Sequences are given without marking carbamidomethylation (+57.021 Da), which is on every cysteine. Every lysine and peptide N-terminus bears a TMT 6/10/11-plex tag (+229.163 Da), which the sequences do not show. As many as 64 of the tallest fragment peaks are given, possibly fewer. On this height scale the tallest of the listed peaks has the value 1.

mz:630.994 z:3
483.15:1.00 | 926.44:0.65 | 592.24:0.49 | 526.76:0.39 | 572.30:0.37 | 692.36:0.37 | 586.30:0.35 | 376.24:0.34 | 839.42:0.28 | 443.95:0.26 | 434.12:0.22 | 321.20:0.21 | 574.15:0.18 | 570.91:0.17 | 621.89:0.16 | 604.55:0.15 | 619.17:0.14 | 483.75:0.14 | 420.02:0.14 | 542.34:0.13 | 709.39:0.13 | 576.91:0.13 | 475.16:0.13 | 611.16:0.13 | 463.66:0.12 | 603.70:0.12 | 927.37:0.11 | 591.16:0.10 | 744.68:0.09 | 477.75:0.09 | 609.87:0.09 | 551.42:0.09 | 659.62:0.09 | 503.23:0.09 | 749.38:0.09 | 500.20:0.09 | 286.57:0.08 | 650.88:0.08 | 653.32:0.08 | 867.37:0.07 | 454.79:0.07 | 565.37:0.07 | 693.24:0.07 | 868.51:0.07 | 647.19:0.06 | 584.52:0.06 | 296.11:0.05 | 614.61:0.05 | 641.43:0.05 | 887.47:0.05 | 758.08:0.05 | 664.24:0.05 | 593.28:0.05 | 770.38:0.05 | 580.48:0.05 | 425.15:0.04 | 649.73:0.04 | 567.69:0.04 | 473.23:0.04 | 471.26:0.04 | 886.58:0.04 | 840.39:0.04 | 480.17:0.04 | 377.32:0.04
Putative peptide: SYIVM(ox)SPES(ph)PVK
Probability correct: 0.99
Elemental formula: C76[13C]8H138N15[15N]2O27PS
Organism: Homo sapiens
Order taken from the database: S1-Y2, P7-E8, P10-V11
Interpreted peaks: y4-H3PO4++ 321.20 | y1+ 376.24 | y1+ M+1 377.32 | b6-H2O++ 454.79 | b6++ 463.66 | y7-H3PO4++ 477.75 | b2+ 480.17 | y6++ 483.15 | b7-H2O++ 503.23 | y7++ 526.76 | y8-H3PO4++ 551.42 | a3+ 565.37 | y3+ 572.30 | b8++ 576.91 | y4-H3PO4+ 641.43 | y9++ 649.73 | b4+ 692.36 | b4+ M+1 693.24 | b11-H2O++ 749.38 | y5-H3PO4+ 770.38 | b5+ 839.42 | b5+ M+1 840.39 | b6+ 926.44 | b6+ M+1 927.37

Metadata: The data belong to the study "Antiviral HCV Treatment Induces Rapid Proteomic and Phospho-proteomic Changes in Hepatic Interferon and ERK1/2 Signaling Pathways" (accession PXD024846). Species sampled: Homo sapiens. Sample conditions: material: liver biopsy; clinical group: chronic hepatitis C virus infection; treatment: before and after direct-acting antiviral therapy mixed in TMT plex. Instrument | Orbitrap Fusion. Fragments were measured at unit resolution, so match them within 0.5 m/z.